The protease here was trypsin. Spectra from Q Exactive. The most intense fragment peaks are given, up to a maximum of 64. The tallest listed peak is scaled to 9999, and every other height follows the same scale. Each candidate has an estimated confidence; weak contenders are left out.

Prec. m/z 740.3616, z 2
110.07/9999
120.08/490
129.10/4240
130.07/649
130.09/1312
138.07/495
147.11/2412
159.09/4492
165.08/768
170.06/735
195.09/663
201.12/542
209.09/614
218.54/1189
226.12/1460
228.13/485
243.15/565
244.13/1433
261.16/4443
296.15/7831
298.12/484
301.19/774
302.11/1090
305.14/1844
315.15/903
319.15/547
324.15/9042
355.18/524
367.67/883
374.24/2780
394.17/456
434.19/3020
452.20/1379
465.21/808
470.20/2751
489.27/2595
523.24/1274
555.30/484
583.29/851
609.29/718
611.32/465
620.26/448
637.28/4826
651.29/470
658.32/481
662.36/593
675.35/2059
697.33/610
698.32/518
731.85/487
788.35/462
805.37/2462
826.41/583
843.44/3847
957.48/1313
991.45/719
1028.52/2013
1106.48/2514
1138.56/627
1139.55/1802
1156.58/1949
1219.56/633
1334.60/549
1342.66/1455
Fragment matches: 147.11: y(1), 261.16: y(2), 374.24: y(3), 489.27: y(4), 675.35: y(5), 843.44: y(7), 957.48: y(8), 1028.52: y(9), 1156.58: y(10), 1342.66: y(11), 324.15: b(2), 452.20: b(3), 523.24: b(4), 637.28: b(5), 367.67: b(6)^2+, 805.37: b(7), 991.45: b(8), 1106.48: b(9), 1219.56: b(10), 129.10: y(1)-H2O, 130.09: y(1)-NH3, 243.15: y(2)-H2O, 244.13: y(2)-NH3, 658.32: y(5)-NH3, 826.41: y(7)-NH3, 1138.56: y(10)-H2O, 1139.55: y(10)-NH3, 434.19: b(3)-H2O, 620.26: b(5)-NH3, 788.35: b(7)-NH3, 296.15: a(2), 609.29: a(5), 228.13: int. LN, 302.11: int. WD, 315.15: int. WQ, 470.20: int. PAWD, 583.29: int. PAWDL, 697.33: int. PAWDLN, 110.07: Imm-H, 159.09: Imm-W
Match: HWQANPAWDLNK [firm]
Chemical formula: C68H94N20O18
Precursor mass error: +2.1 ppm
Neutral mass: 1478.709 Da
Order not shown by the fragments: none